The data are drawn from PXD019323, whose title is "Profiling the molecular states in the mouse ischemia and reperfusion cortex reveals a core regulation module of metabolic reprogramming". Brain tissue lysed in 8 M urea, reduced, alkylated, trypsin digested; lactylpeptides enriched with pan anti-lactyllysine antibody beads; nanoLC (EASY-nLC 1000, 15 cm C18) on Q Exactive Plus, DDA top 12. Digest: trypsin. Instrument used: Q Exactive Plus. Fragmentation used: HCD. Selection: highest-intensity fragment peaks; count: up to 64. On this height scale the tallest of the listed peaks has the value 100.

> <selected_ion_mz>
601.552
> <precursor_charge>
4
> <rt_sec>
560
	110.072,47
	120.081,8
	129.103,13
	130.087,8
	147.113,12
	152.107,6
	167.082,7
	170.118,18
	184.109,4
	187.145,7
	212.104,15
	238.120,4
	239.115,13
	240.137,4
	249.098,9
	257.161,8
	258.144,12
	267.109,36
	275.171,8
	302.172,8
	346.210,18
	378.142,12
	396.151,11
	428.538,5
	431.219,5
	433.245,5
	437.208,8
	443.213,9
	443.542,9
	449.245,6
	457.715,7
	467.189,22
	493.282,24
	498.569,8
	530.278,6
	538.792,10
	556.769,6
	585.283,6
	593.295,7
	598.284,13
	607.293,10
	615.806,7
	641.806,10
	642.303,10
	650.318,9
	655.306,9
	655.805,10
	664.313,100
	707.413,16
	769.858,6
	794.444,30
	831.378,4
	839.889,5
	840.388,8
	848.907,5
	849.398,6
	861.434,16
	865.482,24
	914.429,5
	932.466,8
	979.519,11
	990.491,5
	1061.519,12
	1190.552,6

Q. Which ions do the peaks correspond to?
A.
- y1, 147.113
- y2, 275.171
- y3, 346.210
- y4, 493.282
- y5, 707.413
- y6, 794.444
- y7, 865.482
- y7++, 433.245
- y8, 979.519
- y9++, 538.792
- y11+++, 431.219
- b2, 267.109
- b3, 396.151
- b4, 467.189
- b8, 914.429
- b8++, 457.715
- b10++, 556.769
- b11++, 607.293
- b12++, 664.313
- b12+++, 443.213
- b14++, 769.858
- b16++, 848.907
- y1-H2O, 129.103
- y1-NH3, 130.087
- y2-H2O, 257.161
- y2-NH3, 258.144
- y9-NH3++, 530.278
- b2-H2O, 249.098
- b3-H2O, 378.142
- b11-H2O++, 598.284
- b12-H2O++, 655.306
- b12-NH3++, 655.805
- b16-H2O++, 839.889
- b16-NH3++, 840.388
- a2, 239.115
- internal NP-CO, 184.109
- internal NP, 212.104
- internal SK(hib), 302.172
- internal SK(hib)F, 449.245
- immonium H, 110.072
- immonium F, 120.081

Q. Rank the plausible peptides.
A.
  HEEAPGHRPTTNPNASK(hib)FAQK: fairly confident